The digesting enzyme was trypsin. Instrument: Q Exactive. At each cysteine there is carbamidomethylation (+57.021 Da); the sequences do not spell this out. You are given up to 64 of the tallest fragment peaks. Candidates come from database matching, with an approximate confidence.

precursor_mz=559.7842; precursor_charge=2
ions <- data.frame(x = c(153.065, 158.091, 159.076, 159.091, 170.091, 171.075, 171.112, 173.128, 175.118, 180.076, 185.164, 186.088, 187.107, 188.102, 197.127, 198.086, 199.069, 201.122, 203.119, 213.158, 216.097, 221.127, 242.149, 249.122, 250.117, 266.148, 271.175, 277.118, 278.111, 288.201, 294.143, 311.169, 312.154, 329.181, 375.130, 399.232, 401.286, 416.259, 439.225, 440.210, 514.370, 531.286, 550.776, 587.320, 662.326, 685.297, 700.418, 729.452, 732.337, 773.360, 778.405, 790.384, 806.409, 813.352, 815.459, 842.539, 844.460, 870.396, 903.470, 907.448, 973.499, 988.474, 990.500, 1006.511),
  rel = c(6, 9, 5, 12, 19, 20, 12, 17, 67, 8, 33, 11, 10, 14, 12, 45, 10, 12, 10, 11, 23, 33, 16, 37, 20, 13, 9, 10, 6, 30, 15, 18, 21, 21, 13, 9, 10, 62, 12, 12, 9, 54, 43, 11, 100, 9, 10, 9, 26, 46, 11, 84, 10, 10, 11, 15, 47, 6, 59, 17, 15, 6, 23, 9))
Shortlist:
- QSLQMDQIR (prob. 99%)
Elemental formula: C45H79N15O16S | Matched intensity: 63% | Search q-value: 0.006 | Measured neutral mass: 1117.554 Da | Stretches of unproven order: none
Peak identities: y5 at 662.326, y6 at 790.384, y1 at 175.118, y3 at 416.259, y7 at 903.470, y4 at 531.286, y6-NH3 at 773.360, b2-H2O at 198.086, p-H2O++ at 550.776, y2 at 288.201, y8 at 990.500, b2 at 216.097, b3-NH3 at 312.154, b3 at 329.181, b3-H2O at 311.169, int(SL-CO) at 173.128, int(LQ) at 242.149, a2 at 188.102, int(QMD) at 375.130, y4++ at 266.148, b4-H2O at 439.225, int(SL) at 201.122, b4-NH3 at 440.210, b2-NH3 at 199.069, b7-H2O at 813.352, y2-NH3 at 271.175, b6-H2O at 685.297, y3-NH3 at 399.232, y1-NH3 at 158.091